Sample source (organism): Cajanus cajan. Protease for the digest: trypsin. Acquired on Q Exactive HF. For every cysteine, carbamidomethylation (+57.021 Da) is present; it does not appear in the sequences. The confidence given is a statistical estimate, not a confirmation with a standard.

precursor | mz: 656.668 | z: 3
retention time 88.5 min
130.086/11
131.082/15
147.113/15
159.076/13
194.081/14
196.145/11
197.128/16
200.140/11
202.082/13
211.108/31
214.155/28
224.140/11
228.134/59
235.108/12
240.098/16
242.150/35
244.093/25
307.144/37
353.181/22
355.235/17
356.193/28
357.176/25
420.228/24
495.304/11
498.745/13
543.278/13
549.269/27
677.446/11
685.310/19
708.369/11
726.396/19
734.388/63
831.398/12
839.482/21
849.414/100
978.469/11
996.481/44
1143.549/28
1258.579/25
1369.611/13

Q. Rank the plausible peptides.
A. VQQLLKDM[+15.9949]FSVNELCK
Confidence in the match: 99%

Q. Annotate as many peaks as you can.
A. y7 = 849.414, b2 = 228.134, y8 = 996.481, y2 = 307.144, internal-QL = 242.150, b2-NH3 = 211.108, internal-QL-CO = 214.155, b3 = 356.193, y4 = 549.269, internal-NEL = 357.176, internal-NE = 244.093, y3 = 420.228, y11-NH3++ = 685.310, internal-QLL = 355.235, y1 = 147.113, y8++ = 498.745, y11-NH3 = 1369.611, y7-H2O = 831.398, internal-FS = 235.108, a2 = 200.140, y8-H2O = 978.469, y1-NH3 = 130.086

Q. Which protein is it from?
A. Heat shock 70 kDa protein (KK1_037979, A0A151RDY4), residues 351 to 366.